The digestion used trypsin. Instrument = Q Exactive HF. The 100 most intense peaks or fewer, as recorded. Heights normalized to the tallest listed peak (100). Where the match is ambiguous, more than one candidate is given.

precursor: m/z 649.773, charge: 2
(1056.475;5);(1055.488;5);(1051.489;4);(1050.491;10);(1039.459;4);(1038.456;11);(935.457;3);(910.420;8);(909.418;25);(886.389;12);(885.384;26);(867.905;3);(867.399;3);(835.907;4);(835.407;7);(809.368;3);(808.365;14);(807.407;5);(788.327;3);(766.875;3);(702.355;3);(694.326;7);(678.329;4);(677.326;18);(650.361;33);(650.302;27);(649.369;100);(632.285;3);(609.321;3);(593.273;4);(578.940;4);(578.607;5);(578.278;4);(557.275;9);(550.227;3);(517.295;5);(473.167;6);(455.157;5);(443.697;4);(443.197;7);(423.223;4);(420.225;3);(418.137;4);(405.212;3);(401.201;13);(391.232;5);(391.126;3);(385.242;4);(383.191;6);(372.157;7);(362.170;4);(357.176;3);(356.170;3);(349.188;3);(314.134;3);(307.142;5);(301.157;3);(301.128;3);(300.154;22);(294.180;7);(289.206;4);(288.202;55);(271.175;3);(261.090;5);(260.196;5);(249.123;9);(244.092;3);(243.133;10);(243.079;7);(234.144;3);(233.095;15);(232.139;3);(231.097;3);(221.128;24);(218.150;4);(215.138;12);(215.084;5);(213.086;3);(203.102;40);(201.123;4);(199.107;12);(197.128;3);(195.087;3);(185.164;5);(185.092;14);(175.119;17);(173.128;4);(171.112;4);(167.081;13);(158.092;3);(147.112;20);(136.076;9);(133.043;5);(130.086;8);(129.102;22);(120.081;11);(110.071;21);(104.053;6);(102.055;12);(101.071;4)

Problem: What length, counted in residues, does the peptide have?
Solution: 10 residues long.

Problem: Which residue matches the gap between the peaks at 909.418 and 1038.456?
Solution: The match is glutamate (E): gap 129.038, residue mass 129.043.

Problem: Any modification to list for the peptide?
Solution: Yes, as follows: carbamidomethylation on C6.

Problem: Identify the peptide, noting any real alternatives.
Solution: EMETMC[+57.0215]EQLK - 0.99

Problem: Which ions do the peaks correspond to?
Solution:
| m/z | ion |
|---|---|
| 101.071 | imm. Q |
| 102.055 | a1 |
| 104.053 | imm. M |
| 129.102 | y1-H2O |
| 130.086 | y1-NH3 |
| 133.043 | imm. C(cam) |
| 147.112 | y1 |
| 233.095 | a2 |
| 243.079 | b2-H2O |
| 260.196 | y2 |
| 261.090 | b2 |
| 418.137 | internal C[+57.0215]EQ |
| 473.167 | b4-H2O |
| 517.295 | y4 |
| 677.326 | y5 |
| 678.329 | y5 iso1 |
| 808.365 | y6 |
| 809.368 | y6 iso1 |
| 909.418 | y7 |
| 910.420 | y7 iso1 |
| 1038.456 | y8 |
| 1039.459 | y8 iso1 |
Looks chimeric with: TFDQLTTEESK (2+, m/z 649.81): y2 234.144, b2 249.123, y5 593.273, y6 694.326, y7 807.407, y9 1050.491